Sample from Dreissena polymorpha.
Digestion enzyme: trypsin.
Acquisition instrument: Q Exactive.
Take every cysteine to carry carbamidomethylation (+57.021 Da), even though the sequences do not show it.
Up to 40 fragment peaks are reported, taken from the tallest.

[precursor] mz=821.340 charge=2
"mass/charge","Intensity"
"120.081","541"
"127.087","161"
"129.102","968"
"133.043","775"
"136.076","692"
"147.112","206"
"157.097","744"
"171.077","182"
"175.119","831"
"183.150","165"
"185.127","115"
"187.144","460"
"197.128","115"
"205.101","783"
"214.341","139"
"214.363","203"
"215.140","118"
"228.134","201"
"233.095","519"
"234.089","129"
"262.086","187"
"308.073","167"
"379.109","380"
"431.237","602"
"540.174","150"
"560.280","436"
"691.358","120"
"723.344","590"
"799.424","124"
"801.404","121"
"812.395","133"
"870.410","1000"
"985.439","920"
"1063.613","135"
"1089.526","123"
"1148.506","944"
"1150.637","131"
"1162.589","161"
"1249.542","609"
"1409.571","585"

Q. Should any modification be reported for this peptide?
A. No.

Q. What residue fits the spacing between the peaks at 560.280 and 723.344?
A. The spacing of 163.064 matches tyrosine (Y), whose residue mass is 163.063.

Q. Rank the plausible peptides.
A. TMCTYDFYEGQAR (almost certain, 99%)

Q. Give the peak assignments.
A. 120.08 (Imm-F); 133.04 (Imm-C(cam)); 136.08 (Imm-Y); 175.12 (y1); 205.10 (a2); 233.10 (b2); 234.09 (int(CT-CO)); 262.09 (int(CT)); 431.24 (y4); 540.17 (int(CTYD)); 560.28 (y5); 723.34 (y6); 870.41 (y7); 985.44 (y8); 1148.51 (y9); 1249.54 (y10); 1409.57 (y11)

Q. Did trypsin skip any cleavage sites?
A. Missed sites: 0.